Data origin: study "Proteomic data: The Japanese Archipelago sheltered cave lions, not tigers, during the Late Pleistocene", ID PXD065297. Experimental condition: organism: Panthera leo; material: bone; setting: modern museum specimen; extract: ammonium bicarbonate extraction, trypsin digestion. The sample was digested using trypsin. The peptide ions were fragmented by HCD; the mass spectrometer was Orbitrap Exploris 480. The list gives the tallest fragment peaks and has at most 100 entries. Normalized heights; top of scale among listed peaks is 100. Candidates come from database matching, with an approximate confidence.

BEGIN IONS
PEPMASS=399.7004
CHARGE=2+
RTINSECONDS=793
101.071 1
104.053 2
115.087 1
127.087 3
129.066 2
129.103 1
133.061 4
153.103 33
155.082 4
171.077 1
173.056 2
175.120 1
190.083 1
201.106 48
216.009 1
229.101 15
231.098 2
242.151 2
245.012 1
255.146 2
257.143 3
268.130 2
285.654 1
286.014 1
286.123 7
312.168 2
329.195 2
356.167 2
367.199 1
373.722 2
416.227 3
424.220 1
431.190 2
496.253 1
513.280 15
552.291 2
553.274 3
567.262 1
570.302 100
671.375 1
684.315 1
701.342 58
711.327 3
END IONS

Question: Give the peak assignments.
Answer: 175.120 y1 +R, 329.195 y3 +GP, 416.227 y4 +S, 513.280 y5 +P, 257.143 y5^2, 570.302 y6 +G, 285.654 y6^2, 701.342 y7 +M, 229.101 b2 +PM, 286.123 b3 +G, 255.146 y2-17, 312.168 y3-17, 496.253 y5-17, 552.291 y6-18, 553.274 y6-17, 684.315 y7-17, 201.106 a2, 127.087 int(GP-28), 155.082 int(GP), 104.053 imm. M

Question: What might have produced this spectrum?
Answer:
1. PMGPSGPR (prob. 99%)

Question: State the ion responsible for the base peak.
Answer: Peak m/z 570.302 -> y6: the last 6 residues (GPSGPR), charge 1+.

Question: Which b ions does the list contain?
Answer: b2 and b3.

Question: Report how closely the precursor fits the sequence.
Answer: A theoretical m/z of 399.7000 puts the error at +1.0 ppm.

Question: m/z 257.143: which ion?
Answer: The peak at m/z 257.143 is y5^2: the last 5 residues (PSGPR), charge 2+.